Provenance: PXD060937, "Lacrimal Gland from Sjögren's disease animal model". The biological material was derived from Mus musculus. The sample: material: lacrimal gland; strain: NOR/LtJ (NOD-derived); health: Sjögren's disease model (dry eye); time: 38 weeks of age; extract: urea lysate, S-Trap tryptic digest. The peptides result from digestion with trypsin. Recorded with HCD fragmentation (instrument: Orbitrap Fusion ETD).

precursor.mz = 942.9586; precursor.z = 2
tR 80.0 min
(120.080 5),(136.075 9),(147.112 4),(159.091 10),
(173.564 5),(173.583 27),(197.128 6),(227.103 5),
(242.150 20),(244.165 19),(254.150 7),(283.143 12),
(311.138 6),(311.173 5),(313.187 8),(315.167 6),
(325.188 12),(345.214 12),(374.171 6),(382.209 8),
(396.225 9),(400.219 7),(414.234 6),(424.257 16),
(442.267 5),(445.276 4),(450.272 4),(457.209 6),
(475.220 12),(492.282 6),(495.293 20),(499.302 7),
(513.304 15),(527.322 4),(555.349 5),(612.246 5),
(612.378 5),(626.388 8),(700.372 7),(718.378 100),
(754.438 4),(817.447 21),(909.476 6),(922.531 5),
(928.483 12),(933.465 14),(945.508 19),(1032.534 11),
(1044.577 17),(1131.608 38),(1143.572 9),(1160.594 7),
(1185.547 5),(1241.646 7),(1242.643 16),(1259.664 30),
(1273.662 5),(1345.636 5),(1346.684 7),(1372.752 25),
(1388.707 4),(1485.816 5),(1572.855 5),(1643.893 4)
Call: YFWDIQVSDNTALQGK
Reliability: 99%
Formula: C86H125N21O27
Calculated monoisotopic mass: 1883.9054 Da
Error: -1.4 ppm
Bond coverage: 8 of 15
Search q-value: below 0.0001
From protein: Prolactin-induced protein (Sval2, Q99N75)
Position in protein: 96-111
Taxon: Mus musculus
Observed mass: 1883.903 Da
Residues whose order the peaks leave open: Y1-F2, S8-A12, L13-G15
Peaks accounted for:
ion	m/z
y9	933.465
a2	283.143
y10	1032.534
W immonium	159.091
Y immonium	136.075
y11-NH3	1143.572
y11	1160.594
y3-NH3	315.167
b2	311.138
y12	1273.662
b4	612.246
F immonium	120.080
y13	1388.707
y1	147.112
y4	445.276